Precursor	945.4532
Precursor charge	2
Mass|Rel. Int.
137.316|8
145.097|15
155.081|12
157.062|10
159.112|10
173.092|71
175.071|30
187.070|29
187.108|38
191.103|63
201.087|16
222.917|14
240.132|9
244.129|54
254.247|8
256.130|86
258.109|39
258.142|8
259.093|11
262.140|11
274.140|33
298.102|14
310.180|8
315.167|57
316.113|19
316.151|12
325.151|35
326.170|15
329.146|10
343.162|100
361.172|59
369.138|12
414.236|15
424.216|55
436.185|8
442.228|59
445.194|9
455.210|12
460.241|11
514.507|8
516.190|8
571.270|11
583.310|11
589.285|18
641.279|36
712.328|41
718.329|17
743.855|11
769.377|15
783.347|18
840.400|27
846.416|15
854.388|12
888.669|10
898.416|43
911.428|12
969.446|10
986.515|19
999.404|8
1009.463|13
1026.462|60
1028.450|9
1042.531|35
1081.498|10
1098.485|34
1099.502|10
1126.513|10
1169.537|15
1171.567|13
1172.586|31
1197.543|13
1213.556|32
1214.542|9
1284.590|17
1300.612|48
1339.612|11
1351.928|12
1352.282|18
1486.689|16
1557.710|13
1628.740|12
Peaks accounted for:
b2-H2O 157.062
int. SV-CO 159.112
y2-H2O 173.092
b2 175.071
int. EG 187.070
int. SV 187.108
y2 191.103
int. EA 201.087
y3-H2O 244.129
b3-H2O 256.130
int. GEA 258.109
int. EE 259.093
y3 262.140
b3 274.140
int. EEG-H2O 298.102
y4-H2O 315.167
int. EEG 316.113
int. SVE 316.151
int. PVE 326.170
int. GEAA 329.146
b4-H2O 343.162
b4 361.172
b5-H2O 442.228
int. SVEE 445.194
b5 460.241
b6-H2O 571.270
b6 589.285
int. PVEEGE 641.279
b7 718.329
b14++ 743.855
b8 846.416
y11-H2O 1026.462
b10 1042.531
b11 1171.567
y12 1172.586
y13-NH3 1284.590
b12 1300.612
b13-H2O 1339.612
b14 1486.689
b15 1557.710
b16 1628.740
Putative IDs:
- SSVSVEEKPVEEGEAAATA	99%
Calculated monoisotopic mass: 1888.8902 Da; Error: +0.9 ppm; Intensity explained: 66%; Bonds covered: 14 of 18; Order not fixed by the main ion series: P9-V10, G13-E14, T18-A19

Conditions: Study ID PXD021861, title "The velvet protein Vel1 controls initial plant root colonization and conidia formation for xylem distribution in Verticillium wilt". The origin of the sample is Verticillium dahliae JR2. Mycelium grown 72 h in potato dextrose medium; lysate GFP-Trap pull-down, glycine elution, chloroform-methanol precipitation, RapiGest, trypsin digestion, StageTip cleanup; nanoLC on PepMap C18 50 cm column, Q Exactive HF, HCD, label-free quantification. Sample conditions: strain: JR2; material: mycelium; medium: potato dextrose medium; time: 72 h growth; extract: GFP-Trap affinity pull-down. Digestion was done with trypsin. The mass spectrometer used for acquisition was Q Exactive HF. The software merged each recognised isotope cluster into one peak at charge 1.